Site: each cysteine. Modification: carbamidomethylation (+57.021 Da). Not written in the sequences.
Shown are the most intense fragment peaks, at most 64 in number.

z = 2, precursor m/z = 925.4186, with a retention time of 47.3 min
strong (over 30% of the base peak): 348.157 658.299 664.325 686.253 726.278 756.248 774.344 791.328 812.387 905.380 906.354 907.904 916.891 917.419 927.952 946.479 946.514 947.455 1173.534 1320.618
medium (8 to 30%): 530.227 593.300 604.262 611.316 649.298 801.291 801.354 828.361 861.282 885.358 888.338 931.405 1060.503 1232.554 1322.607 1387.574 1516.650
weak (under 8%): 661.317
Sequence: VDEWFNNPNAAETSQK (prob. 90%)
PTMs: none
Formula: C80H116N22O29
Calculated mass: 1848.8279 Da
Precursor mass error: -2.8 ppm
Matched intensity: 28%
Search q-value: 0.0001
From protein: Undecaprenyl-diphosphatase (uppP, Q9RB37)
Residues: 117-132
Organism: Flavobacterium johnsoniae
Neutral mass: 1848.823 Da
Peaks accounted for:
b4 530.23
b6 791.33
b7-17 888.34
b7 905.38
parent-17^2+ 916.89
y11 1173.53
y12 1320.62
b12 1387.57

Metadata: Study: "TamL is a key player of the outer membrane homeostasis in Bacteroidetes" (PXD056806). The sample was obtained from Flavobacterium johnsoniae. Sample conditions: medium: CYE medium. Protein digestion was performed with trypsin. Instrument: timsTOF Pro.